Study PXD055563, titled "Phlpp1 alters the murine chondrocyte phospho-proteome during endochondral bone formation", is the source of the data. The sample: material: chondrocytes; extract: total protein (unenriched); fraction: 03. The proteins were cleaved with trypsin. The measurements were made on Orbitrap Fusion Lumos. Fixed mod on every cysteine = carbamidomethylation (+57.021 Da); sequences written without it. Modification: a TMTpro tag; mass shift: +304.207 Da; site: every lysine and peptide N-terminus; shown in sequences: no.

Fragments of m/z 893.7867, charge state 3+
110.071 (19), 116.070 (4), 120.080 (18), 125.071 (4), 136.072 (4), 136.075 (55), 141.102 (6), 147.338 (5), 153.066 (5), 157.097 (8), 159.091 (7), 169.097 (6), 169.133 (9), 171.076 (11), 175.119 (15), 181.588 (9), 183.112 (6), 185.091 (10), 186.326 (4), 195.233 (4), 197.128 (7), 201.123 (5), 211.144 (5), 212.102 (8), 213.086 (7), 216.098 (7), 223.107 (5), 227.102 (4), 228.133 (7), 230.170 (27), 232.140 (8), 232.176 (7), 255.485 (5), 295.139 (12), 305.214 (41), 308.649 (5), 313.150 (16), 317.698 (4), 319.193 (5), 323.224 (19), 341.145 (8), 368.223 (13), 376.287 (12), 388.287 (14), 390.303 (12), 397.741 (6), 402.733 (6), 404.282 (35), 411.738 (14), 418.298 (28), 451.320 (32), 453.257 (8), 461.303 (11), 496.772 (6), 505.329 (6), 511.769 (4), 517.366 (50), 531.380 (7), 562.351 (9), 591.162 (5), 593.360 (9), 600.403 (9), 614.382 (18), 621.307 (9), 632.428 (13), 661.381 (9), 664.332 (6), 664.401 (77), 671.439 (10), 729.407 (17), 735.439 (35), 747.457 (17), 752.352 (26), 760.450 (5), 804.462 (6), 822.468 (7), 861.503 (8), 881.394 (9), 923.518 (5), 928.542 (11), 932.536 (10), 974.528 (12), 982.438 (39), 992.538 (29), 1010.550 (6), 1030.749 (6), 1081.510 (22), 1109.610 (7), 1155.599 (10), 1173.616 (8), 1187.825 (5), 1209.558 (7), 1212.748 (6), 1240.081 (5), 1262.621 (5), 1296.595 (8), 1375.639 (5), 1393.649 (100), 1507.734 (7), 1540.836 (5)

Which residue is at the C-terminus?
R, that is, arginine.

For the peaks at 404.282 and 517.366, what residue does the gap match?
Peak-to-peak difference 113.084; matches leucine or isoleucine (L/I), residue mass 113.084.

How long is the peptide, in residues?
21 residues long.

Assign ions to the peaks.
120.080 = immonium F, 136.075 = immonium Y, 157.097 = int PS-CO, 175.119 = y1, 183.112 = int VT-H2O, 185.091 = int PS, 201.123 = int VT, 211.144 = int LP, 216.098 = int SQ, 228.133 = int QV, 232.140 = y2, 295.139 = int PSQ-H2O, 305.214 = tag ion, 313.150 = int PSQ, 376.287 = a1, 404.282 = b1, 517.366 = b2, 600.403 = b3-CH4SO, 621.307 = y5, 664.401 = b3, 671.439 = b4-CH4SO, 735.439 = b4, 752.352 = y6, 804.462 = b5-H2O, 822.468 = b5, 881.394 = y7, 923.518 = b6, 982.438 = y8, 992.538 = b7-H2O, 1010.550 = b7, 1081.510 = y9, 1109.610 = b8-CH4SO, 1155.599 = b8-H2O, 1173.616 = b8, 1209.558 = y10, 1296.595 = y11, 1375.639 = y12-H2O, 1393.649 = y12

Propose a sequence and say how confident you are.
VLM[+15.9949]ASTSYLPSQVTEMFNQGR - confident

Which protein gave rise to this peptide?
WD repeat domain phosphoinositide-interacting protein 2 (Wipi2, Q80W47), residues 280 to 300.

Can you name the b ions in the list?
b1, b2, b3, b4, b5, b6, b7 and b8.

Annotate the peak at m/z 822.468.
Peak m/z 822.468 -> b5: the first 5 residues (VLMAS), charge 1+.